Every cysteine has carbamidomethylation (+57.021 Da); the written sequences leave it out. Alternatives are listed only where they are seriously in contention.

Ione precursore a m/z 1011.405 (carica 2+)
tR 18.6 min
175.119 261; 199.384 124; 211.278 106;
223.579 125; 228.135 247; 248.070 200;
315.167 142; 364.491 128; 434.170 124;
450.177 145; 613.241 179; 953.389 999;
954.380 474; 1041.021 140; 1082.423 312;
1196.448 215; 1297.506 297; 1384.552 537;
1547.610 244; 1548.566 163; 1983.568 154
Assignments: 175.12 (y1), 450.18 (y3), 613.24 (y4), 953.39 (y7), 1082.42 (y8), 1297.51 (y10), 1384.55 (y11), 1547.61 (y12), 228.14 (b2), 315.17 (b3), 248.07 (internal SC)
Peptide matches:
1) INSCYSTNEPNEYCDR, 0.99
Modified residues: only the fixed ones; Formula: C81H120N24O33S2; Monoisotopic mass: 2020.7891 Da; Matched intensity: 67%

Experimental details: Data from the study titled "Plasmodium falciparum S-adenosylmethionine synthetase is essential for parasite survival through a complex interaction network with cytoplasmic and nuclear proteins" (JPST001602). Proteolysis: trypsin. MS2 fragmentation method: HCD.